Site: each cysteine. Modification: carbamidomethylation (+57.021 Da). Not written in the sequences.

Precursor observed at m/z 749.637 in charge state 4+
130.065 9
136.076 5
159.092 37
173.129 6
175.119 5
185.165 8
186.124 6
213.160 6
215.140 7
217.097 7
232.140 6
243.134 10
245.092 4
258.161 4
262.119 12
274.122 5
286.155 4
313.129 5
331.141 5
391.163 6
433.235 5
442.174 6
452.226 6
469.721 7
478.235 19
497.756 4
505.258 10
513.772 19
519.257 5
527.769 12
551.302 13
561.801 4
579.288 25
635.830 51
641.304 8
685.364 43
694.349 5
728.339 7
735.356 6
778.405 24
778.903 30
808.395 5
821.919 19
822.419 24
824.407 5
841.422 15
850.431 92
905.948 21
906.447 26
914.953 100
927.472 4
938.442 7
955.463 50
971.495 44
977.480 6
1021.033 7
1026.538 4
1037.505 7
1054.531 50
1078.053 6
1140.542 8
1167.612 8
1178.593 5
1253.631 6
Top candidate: FNEIHSLNVLEGSWVLYELSNYRGR
Reliability: firm, 99%
Elemental formula: C136H203N37O40
Calculated mass: 2994.4988 Da
Matched intensity: 91%
Backbone bonds with an ion: 19 of 24
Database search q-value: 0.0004
Protein match: Gamma-crystallin D (CRYGD, P07320)
Protein positions: 118-142
Residues the ladder does not order: F1-N2, I4-H5, L19-N21, Y22-R23
Annotation:
- 136.076: imm Y
- 159.092: imm W
- 175.119: y1
- 185.165: int(VL-CO)
- 213.160: int(VL)
- 215.140: int(EI-CO)
- 232.140: y2
- 243.134: int(EI)
- 245.092: b2-NH3
- 258.161: int(WV-CO)
- 262.119: b2
- 286.155: int(WV)
- 313.129: int(GSW-H2O)
- 331.141: int(GSW)
- 391.163: b3
- 433.235: y7 2+
- 452.226: int(HSLN)
- 469.721: b8-NH3 2+
- 478.235: b8 2+
- 497.756: y8 2+
- 519.257: b9-NH3 2+
- 527.769: b9 2+
- 551.302: y4
- 579.288: y9 2+
- 635.830: y10 2+
- 641.304: b5
- 685.364: y11 2+
- 728.339: b6
- 735.356: y6-NH3
- 778.405: y12 2+
- 778.903: y12 2+ M+1
- 821.919: y13 2+
- 822.419: y13 2+ M+1
- 841.422: b7
- 850.431: y14 2+
- 905.948: y15-H2O 2+
- 906.447: y15-NH3 2+
- 914.953: y15 2+
- 927.472: a8
- 938.442: b8-NH3
- 955.463: b8
- 971.495: y16 2+
- 977.480: y8-NH3
- 1021.033: y17 2+
- 1026.538: a9
- 1037.505: b9-NH3
- 1054.531: b9
- 1078.053: y18 2+
- 1140.542: y9-NH3
- 1167.612: b10
- 1253.631: y10-NH3

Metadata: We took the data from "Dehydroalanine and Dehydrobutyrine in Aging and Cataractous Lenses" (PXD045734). The sample was taken from Homo sapiens. Sample conditions: material: lens fiber cells; extract: urea-insoluble fraction; lens region: outer nucleus. Proteins were cut into peptides with trypsin. Spectra were acquired by HCD fragmentation; the instrument was Q Exactive.